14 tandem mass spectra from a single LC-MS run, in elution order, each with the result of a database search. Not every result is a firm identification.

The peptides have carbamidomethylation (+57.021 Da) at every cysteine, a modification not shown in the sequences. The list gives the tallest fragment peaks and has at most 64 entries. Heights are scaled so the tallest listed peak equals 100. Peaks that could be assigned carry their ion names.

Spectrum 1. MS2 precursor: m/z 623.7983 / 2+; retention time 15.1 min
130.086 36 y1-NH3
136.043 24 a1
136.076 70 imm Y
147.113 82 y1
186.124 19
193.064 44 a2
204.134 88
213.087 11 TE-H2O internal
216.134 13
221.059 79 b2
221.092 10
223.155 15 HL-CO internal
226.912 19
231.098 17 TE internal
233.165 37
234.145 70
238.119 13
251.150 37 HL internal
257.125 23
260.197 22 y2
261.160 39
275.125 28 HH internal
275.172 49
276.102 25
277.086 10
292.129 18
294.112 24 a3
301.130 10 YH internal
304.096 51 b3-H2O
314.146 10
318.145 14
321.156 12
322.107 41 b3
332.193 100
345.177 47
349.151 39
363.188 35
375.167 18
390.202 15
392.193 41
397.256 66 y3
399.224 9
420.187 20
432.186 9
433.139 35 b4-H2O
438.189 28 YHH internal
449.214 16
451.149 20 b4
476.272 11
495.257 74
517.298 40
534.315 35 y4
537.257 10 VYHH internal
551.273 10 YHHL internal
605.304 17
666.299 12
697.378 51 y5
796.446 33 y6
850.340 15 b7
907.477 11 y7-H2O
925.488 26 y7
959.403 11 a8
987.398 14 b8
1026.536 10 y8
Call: M(+31.99)GTEVYHHLK - good, 90%
Modified residues: dioxidation on M1; Explained intensity: 50%; Cleavages seen: 8 of 9; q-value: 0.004

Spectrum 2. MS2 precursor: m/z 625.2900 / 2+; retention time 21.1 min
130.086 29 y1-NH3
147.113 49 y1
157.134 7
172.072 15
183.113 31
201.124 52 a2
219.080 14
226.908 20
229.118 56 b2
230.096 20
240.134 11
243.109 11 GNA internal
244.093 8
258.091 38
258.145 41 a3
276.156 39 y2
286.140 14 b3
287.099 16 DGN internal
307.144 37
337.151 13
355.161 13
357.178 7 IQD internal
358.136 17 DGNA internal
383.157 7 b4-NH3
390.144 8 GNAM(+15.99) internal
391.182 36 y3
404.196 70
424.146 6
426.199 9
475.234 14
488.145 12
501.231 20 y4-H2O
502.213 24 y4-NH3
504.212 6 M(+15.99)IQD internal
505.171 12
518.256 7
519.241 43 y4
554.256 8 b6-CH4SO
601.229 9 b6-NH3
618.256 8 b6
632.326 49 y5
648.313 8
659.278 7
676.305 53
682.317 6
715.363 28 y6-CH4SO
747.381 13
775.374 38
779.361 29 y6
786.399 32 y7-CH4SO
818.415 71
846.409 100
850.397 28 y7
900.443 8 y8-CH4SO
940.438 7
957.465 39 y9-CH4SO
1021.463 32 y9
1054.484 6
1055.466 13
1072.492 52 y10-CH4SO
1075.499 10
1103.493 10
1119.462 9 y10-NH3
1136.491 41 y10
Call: IDGNAM(+15.99)IQDQ(+0.98)K - firm, 99%
Modified residues: oxidation on M6 and deamidation on Q10; Explained intensity: 55%; Cleavages seen: 10 of 10; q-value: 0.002

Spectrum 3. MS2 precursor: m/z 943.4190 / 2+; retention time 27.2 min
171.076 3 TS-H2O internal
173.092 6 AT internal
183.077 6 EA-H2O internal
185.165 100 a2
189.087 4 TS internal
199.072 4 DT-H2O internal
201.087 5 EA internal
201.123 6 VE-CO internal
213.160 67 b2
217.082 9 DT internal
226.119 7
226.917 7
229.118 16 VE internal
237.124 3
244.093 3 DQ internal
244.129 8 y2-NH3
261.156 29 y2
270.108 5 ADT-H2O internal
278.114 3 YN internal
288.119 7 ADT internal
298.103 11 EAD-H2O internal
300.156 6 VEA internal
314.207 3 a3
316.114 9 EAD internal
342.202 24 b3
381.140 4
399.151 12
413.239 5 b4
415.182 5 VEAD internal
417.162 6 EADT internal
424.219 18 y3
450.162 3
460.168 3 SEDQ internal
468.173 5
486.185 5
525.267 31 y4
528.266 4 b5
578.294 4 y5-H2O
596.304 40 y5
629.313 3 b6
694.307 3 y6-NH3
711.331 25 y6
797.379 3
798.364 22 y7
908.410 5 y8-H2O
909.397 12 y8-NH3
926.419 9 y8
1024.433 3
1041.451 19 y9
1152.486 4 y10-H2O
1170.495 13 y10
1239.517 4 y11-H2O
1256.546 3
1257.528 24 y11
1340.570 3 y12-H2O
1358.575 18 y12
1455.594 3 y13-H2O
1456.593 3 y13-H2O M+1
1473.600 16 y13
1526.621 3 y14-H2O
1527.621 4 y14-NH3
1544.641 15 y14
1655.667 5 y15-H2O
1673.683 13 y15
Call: IVEADTSEDQSN(+0.98)ATYNK - firm, 99%
Modified residues: deamidation on N12; Explained intensity: 93%; Cleavages seen: 14 of 16; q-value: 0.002

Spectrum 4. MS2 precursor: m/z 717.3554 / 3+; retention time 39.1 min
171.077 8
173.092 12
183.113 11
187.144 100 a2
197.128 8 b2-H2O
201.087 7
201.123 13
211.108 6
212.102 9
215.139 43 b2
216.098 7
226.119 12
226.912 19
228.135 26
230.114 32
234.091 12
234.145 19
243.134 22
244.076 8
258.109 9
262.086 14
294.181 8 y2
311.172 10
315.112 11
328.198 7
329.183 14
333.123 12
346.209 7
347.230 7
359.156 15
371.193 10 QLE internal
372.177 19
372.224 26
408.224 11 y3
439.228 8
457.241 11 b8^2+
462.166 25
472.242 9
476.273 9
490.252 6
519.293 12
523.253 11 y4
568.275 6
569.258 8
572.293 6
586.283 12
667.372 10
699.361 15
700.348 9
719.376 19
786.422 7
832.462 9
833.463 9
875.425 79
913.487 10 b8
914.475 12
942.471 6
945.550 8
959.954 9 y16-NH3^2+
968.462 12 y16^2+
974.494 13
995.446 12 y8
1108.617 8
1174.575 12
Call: TLVSRNNQLEN(+0.98)TQQDNFK - speculative, 30% or TLVSRNNQLENTQ(+0.98)QDNFK - speculative, 25% or TLVSRNNQLENTQQ(+0.98)DNFK - speculative, 25% or something unlisted - speculative, 20%
The peaks do not settle the modification site.

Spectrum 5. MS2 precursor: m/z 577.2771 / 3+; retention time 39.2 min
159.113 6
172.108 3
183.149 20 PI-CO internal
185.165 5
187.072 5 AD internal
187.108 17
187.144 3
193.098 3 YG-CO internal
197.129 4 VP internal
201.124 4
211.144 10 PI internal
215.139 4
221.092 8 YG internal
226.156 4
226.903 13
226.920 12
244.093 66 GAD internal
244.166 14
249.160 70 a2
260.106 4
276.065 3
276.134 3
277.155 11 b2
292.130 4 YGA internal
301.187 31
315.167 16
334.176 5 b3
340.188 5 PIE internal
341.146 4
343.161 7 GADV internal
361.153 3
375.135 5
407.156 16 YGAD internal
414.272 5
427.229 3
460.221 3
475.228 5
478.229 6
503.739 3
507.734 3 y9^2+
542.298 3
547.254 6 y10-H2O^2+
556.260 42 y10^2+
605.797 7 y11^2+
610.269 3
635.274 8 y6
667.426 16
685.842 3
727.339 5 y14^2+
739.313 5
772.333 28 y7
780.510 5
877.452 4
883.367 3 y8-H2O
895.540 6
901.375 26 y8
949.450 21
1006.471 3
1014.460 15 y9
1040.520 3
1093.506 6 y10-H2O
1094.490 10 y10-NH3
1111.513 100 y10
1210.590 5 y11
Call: LYGADVPIEHRNSN(+0.98)GS - good, 85% or LYGADVPIEHRN(+0.98)SNGS - speculative, 15%
The peaks do not settle the modification site.
Modified residues: deamidation on N14; Explained intensity: 66%; Cleavages seen: 8 of 15

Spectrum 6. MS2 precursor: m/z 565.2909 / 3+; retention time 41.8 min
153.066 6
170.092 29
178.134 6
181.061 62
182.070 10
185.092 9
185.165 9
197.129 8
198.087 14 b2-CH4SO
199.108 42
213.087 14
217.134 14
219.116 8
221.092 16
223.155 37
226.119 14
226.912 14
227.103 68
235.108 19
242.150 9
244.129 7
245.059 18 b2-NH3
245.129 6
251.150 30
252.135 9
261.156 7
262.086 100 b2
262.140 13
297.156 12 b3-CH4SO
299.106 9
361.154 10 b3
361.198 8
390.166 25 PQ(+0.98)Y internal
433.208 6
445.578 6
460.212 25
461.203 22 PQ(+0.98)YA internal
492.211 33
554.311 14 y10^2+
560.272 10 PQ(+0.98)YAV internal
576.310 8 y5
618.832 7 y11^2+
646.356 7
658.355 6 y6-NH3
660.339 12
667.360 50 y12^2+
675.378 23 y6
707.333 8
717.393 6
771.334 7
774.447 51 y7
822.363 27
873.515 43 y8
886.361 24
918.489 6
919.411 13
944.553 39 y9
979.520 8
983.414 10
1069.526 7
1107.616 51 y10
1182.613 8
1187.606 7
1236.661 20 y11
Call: NM(+15.99)VPQ(+0.98)YAVVVRSGEK - firm, 99%
Modified residues: oxidation on M2 and deamidation on Q5; Explained intensity: 43%; Cleavages seen: 9 of 14; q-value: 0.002

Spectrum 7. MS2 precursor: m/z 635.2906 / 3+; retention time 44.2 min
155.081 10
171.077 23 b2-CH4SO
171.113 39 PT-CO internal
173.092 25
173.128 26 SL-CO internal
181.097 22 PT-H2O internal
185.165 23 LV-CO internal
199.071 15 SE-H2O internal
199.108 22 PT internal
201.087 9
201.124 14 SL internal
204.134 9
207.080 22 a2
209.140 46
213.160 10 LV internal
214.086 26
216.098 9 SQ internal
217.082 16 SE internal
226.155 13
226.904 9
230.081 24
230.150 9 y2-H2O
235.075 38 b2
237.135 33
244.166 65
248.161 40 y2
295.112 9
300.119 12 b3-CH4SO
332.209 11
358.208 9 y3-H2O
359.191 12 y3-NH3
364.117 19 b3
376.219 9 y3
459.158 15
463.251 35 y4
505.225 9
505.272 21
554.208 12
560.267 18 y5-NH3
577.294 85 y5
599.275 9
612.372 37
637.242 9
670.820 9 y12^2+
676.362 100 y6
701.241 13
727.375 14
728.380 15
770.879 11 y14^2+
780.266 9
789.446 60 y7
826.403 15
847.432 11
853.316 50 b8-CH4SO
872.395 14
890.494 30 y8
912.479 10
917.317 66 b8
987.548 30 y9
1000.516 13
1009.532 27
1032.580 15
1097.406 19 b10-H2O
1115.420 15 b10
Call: M(+15.99)SESLDTDPTLVNSQTK plus a sodium ion in place of a proton (+21.982 Da), site not determined - good, 90%

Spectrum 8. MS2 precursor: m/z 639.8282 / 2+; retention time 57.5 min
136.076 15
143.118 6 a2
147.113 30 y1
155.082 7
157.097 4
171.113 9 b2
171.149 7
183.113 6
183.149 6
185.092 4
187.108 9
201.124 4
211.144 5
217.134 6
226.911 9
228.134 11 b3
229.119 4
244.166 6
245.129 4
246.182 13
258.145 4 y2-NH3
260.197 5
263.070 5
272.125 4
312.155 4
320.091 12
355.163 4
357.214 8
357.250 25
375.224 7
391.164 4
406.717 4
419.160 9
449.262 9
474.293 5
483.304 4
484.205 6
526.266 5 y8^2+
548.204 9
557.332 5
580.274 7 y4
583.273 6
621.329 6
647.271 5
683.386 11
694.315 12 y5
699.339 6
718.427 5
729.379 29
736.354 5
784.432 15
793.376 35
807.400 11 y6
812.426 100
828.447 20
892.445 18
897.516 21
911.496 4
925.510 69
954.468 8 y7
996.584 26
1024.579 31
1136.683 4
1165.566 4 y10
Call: LGGPFLNSW(+31.99)QK - tentative, 40% or something unlisted - tentative, 60%

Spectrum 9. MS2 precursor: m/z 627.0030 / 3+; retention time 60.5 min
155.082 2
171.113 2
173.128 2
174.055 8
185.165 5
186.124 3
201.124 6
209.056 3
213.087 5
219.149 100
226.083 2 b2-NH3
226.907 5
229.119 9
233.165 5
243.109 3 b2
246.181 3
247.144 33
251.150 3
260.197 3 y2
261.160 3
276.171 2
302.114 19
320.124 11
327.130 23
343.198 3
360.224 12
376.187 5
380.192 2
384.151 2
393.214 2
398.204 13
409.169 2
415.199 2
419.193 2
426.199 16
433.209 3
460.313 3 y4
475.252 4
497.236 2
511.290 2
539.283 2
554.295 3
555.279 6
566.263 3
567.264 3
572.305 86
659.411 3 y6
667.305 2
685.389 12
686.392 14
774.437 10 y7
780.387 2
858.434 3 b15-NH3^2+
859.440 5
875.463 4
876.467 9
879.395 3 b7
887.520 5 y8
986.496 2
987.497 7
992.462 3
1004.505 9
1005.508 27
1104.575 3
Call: NQELHQQ(+0.98)LLDAQSLIK - tentative, 50% or NQELHQ(+0.98)QLLDAQSLIK - tentative, 40% or something unlisted - speculative, 10%
The peaks do not settle the modification site.

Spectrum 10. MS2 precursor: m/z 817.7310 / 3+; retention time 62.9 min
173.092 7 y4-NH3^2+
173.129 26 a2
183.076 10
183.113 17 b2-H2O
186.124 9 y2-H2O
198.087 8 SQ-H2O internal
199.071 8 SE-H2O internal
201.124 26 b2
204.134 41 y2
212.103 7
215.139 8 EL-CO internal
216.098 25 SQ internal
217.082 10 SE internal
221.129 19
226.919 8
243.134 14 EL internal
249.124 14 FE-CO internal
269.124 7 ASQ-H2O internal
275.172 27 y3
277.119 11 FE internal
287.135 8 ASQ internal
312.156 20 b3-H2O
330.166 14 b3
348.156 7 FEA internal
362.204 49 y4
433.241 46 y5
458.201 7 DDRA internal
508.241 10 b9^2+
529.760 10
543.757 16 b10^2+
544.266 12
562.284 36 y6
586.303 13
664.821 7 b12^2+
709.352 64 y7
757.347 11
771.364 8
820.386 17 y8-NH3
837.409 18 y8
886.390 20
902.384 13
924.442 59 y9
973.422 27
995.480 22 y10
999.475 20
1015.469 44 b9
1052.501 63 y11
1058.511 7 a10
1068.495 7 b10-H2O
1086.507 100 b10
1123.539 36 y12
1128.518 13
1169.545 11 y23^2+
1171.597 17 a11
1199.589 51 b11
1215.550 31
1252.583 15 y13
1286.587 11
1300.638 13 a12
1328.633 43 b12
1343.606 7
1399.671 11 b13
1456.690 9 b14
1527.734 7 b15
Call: ISELDDRADALQ(+0.98)AGASQFEASAGK - firm, 99%
Modified residues: deamidation on Q12; Explained intensity: 82%; Cleavages seen: 17 of 23; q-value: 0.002

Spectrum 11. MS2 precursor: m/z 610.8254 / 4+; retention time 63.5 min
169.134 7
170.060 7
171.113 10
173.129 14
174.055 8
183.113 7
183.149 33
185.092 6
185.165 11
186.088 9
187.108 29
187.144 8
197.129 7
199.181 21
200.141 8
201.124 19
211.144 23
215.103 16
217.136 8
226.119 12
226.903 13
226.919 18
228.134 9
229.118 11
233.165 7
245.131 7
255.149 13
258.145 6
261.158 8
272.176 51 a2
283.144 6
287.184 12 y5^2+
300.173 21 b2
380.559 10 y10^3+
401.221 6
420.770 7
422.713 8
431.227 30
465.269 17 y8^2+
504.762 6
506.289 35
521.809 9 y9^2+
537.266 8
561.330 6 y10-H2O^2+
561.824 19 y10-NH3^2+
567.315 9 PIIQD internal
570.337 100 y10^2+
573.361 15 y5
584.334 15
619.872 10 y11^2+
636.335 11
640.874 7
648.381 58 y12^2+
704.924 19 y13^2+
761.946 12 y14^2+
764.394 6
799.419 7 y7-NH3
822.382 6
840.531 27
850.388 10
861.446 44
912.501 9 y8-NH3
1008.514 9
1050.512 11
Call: WIIN(+0.98)DM(+15.99)QNLGVPIIQDGGRRK - fair, 70% or WIINDM(+15.99)Q(+0.98)NLGVPIIQDGGRRK - speculative, 15% or something unlisted - speculative, 15%

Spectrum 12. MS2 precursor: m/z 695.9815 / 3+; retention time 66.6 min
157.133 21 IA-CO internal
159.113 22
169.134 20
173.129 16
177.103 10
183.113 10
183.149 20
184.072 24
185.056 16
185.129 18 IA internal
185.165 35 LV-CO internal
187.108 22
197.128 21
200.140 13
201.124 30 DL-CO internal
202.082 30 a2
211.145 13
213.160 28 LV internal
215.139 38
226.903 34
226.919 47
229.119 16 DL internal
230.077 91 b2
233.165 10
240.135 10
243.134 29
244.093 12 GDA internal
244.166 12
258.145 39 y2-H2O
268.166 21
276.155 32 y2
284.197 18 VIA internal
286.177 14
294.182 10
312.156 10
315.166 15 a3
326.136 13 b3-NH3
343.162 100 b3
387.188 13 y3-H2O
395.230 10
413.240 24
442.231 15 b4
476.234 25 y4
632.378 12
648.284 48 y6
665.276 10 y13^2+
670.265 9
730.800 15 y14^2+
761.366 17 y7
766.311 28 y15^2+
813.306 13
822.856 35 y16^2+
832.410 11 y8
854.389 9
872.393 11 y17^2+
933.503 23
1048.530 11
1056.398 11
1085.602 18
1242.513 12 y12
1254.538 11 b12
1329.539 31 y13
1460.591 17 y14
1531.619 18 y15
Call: NDLVIAMSSGEDAIGDAEEK and a sodium ion in place of a proton (+21.982 Da), position not fixed by the fragments - good, 90%

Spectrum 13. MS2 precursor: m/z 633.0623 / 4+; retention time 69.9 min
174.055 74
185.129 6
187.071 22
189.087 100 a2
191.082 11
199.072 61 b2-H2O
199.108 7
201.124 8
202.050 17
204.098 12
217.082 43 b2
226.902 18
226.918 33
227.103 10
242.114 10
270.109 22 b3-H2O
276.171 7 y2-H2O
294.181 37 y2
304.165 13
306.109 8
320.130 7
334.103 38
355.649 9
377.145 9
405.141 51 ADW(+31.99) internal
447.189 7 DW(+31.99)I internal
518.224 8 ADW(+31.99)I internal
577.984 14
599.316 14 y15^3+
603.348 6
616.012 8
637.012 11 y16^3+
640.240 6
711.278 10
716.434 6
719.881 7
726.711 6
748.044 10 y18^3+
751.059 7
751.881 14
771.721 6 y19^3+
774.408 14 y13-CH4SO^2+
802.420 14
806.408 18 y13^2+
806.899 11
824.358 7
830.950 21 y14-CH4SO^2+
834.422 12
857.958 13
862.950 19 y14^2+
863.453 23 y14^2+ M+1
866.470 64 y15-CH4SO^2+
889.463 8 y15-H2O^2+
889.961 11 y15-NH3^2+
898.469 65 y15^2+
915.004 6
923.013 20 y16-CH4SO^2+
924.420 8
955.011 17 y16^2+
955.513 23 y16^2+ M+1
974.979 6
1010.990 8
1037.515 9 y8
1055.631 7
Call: DTADW(+31.99)IALSRIAM(+15.99)LCNRAEFK - tentative, 40% or something unlisted - tentative, 60%

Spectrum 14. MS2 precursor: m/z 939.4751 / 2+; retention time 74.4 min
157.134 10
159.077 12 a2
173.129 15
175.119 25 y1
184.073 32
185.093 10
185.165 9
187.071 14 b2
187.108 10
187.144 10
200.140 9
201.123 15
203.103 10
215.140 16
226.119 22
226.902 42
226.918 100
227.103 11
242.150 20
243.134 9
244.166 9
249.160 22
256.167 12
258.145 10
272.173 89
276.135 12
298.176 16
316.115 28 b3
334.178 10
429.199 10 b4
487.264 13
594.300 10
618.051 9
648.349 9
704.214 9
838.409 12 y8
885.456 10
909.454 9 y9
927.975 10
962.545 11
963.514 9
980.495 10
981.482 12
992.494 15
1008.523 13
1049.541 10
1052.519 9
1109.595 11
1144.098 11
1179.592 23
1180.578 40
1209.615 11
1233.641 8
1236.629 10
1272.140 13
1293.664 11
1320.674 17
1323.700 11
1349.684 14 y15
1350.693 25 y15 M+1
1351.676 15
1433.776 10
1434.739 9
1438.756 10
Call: DAEIVGLGAAAAAETAFGSR with an M+1 precursor - good, 90%
Modified residues: none; Explained intensity: 14%; Cleavages seen: 7 of 19; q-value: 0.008

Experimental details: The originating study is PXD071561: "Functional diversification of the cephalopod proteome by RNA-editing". Derived from Doryteuthis pealeii. The study examines how extensive ADAR-mediated RNA editing in the squid Doryteuthis pealeii diversifies its proteome. Recoded peptides were measured by quantitative proteomics, together with acetylation, ADP-ribosylation and ubiquitin enrichments and matching abundance runs, to assess effects on protein stability, localization, modifications and activity. The proteins were cleaved with trypsin. The instrument in this experiment was Orbitrap Exploris 480; ions were fragmented by HCD.